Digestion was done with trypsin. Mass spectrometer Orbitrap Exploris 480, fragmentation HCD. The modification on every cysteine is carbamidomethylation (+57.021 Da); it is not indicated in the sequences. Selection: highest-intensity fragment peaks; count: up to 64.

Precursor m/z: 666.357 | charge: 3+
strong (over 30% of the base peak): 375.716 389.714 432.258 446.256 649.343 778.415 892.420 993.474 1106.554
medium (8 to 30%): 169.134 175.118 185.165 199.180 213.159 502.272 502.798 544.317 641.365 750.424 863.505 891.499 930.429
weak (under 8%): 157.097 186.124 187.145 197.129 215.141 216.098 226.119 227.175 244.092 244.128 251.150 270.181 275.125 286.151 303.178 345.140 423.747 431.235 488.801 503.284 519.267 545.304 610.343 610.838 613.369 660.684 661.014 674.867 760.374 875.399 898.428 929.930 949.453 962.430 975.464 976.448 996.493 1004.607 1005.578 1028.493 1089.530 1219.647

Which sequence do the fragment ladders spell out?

With a charge of 3+, the precursor at m/z 666.357 amounts to 1996.049 Da as a neutral molecule.

The y ladder begins at 19.018 (water plus a proton) and is read from the C-terminus:
y1 175.118: +156.100 = R
y2 303.178: +128.060 = Q
y3 431.235: +128.057 = Q
y4 502.272: +71.037 = A
y5 649.343: +147.071 = F
y7 892.420: +243.077 = a gap that could be D + Q, or E + N
y8 993.474: +101.054 = T
y9 1106.554: +113.080 = L/I
y10 1219.647: +113.093 = L/I
Step from the final y ion to the whole peptide (MH+): 777.41 = a gap, not read here

b-ion ladder, read starting at the N-terminus, from a single proton (1.007):
b2 227.175: +226.168 = tentatively L/I + L/I
b? 641.365: +414.190 = a gap, not read here
b? 778.415: +137.050 = H
b? 891.499: +113.084 = L/I

From these steps alone: (226.168 Da)(414.190 Da)HLLT(243.077 Da)FAQQR. Each L may be isoleucine.

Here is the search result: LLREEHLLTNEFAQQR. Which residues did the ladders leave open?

LL weighs 226.168, for the gap of 226.168.
REE weighs 414.186, for the gap of 414.190.
NE weighs 243.086, for the gap of 243.077.
Peptide mass: 1996.049 Da (calculated).

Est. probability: 0.99
Peak annotations:
175.118: y1
187.145: LT-CO internal
197.129: LT-H2O internal
199.180: a2
215.141: LT internal
216.098: TN internal
227.175: b2
244.092: NE internal
251.150: HL internal
286.151: y2-NH3
303.178: y2
345.140: TNE internal
389.714: b6²⁺
431.235: y3
446.256: b7²⁺
502.272: y4
502.798: b8²⁺
544.317: b9-H2O²⁺
610.343: b10²⁺
613.369: a5
641.365: b5
649.343: y5
660.684: prec-NH3³⁺
661.014: prec-NH3³⁺ isotope
674.867: b11²⁺
750.424: a6
760.374: y6-H2O
778.415: b6
863.505: a7
875.399: y7-NH3
891.499: b7
892.420: y7
975.464: y8-H2O
976.448: y8-NH3
993.474: y8
1089.530: y9-NH3
1106.554: y9
1219.647: y10